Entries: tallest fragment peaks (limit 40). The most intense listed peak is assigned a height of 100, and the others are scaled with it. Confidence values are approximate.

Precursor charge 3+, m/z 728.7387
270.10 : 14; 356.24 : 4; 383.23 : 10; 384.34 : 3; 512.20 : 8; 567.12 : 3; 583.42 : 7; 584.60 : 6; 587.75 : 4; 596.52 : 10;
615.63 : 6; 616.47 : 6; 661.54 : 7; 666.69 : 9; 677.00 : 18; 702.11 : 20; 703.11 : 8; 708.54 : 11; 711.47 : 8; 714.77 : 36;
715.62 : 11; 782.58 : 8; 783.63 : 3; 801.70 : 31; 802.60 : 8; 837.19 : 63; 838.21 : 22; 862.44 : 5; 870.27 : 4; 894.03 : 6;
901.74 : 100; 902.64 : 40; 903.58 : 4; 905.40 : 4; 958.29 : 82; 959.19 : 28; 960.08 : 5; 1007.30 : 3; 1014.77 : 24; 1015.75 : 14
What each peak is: 270.10 -> b2; 383.23 -> b3; 384.34 -> b3 isotope; 512.20 -> b4; 583.42 -> b5; 666.69 -> y12++; 677.00 -> y19+++; 702.11 -> y13++; 711.47 -> b6; 782.58 -> b7; 783.63 -> b7 isotope; 801.70 -> y15++; 837.19 -> y16++; 901.74 -> y17++; 958.29 -> y18++; 1014.77 -> y19++
Peptide: [Carbamyl]-LLLEAQAATGFLLDPVKGER (prob. 0.85)
Calculated monoisotopic mass: 2183.1950 Da
Precursor mass error: -0.3 ppm
Explained intensity: 62%
Bonds covered: 8 of 19

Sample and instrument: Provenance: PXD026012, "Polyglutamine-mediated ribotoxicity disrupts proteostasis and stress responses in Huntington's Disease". Organisms in this study: Homo sapiens and Mus musculus. Sample conditions: method: CID, ion trap MS/MS peak list (MaxQuant). The peptides result from digestion with trypsin. Expect fragment mass errors of up to 0.5 m/z.